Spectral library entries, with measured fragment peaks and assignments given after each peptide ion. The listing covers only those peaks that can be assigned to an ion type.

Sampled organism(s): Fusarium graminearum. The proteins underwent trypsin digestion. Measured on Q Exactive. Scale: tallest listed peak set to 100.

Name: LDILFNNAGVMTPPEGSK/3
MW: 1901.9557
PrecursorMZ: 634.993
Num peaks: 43
147.113 5 y_1
171.114 4 int(TP-CO)
199.108 2 int(TP)
199.181 5 int(IL-CO)
201.124 7 a_2
205.101 4 int(MT-CO)
227.103 3 int(PE)
227.176 4 int(IL)
229.094 3 int(NN)
229.119 12 b_2
233.096 3 int(MT)
233.165 3 int(LF-CO)
261.161 3 int(LF)
262.119 3 int(FN)
291.167 6 y_3
307.662 10 y_6++
324.157 3 int(PPE)
342.204 18 b_3
371.156 3 int(PEGS)
376.165 4 int(FNN)
414.702 3 y_8-H2O++
420.210 3 y_4
427.292 3 a_4
447.197 4 int(FNNA)
455.287 5 b_4
468.214 3 int(PPEGS)
489.269 4 int(DILF)
499.253 3 y_5-H2O
517.263 23 y_5
596.309 8 y_6-H2O
602.352 4 b_5
614.317 100 y_6
699.367 3 b_6-NH3
715.365 29 y_7
813.410 2 b_7-NH3
828.393 10 y_8-H2O
830.443 6 b_7
846.406 23 y_8
927.465 4 y_9-H2O
941.477 4 b_9-NH3
958.505 4 b_9
984.483 4 y_10-H2O
1002.491 13 y_10
Probability: 0.99

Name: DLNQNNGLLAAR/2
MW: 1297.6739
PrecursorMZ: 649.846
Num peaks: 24
101.072 7 immonium Q
175.119 33 y_1
201.124 100 a_2
228.135 3 int(LN)
229.118 24 b_2
243.109 23 int(NQ)
246.157 32 y_2
317.194 54 y_3
325.152 4 b_3-H2O
343.161 12 b_3
357.153 4 int(NQN)
430.278 44 y_4
470.255 4 y_9-NH3++
471.219 6 b_4
543.361 10 y_5
600.385 47 y_6
697.403 5 y_7-NH3
714.428 45 y_7
811.448 12 y_8-NH3
828.471 75 y_8
939.508 17 y_9-NH3
956.529 36 y_9
1036.512 5 b_10-NH3
1070.573 20 y_10
Probability: 0.99

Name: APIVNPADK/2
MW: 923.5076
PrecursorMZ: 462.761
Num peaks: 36
70.066 100 immonium P
72.082 11 immonium V
84.082 16 immonium K-NH3
86.097 51 immonium L/I
101.108 2 immonium K
129.103 20 y_1-H2O
130.087 8 y_1-NH3
141.103 52 a_2
147.113 13 y_1
169.098 52 b_2
183.150 58 int(PI-CO)
184.109 4 int(NP-CO)
185.165 4 int(IV-CO)
211.145 30 int(PI)
212.103 5 int(NP)
213.161 3 int(IV)
214.119 3 int(VN)
244.130 3 y_2-H2O
262.140 13 y_2
282.183 8 b_3
283.141 3 int(NPA)
284.123 9 int(PAD)
310.213 5 int(PIV)
327.204 2 int(IVN)
382.209 4 int(VNPA)
398.168 5 int(NPAD)
412.221 5 y_4-H2O
424.257 9 int(PIVN)
427.244 76 y_8++
430.231 62 y_4
495.295 5 b_5
527.248 5 y_5-NH3
544.275 32 y_5
643.343 73 y_6
756.429 32 y_7
853.474 4 y_8
Probability: 0.99

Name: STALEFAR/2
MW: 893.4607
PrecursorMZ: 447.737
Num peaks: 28
74.061 7 immonium T
84.045 3 immonium E-H2O
86.097 95 immonium L/I
102.056 5 immonium E
112.088 3 immonium R-NH3
120.081 28 immonium F
145.098 12 int(TA-CO)
155.082 4 int(TA-H2O)
157.134 100 int(AL-CO)
158.093 8 y_1-NH3
161.093 58 a_2
171.077 82 b_2-H2O
173.092 6 int(TA)
175.120 33 y_1
185.129 29 int(AL)
189.088 36 b_2
219.114 3 int(FA)
229.130 10 y_2-NH3
242.114 55 b_3-H2O
246.157 10 y_2
260.125 11 b_3
314.171 8 int(ALE)
376.198 11 y_3-NH3
393.226 46 y_3
504.255 9 y_4-H2O
522.269 74 y_4
635.353 60 y_5
706.390 74 y_6
Probability: 0.99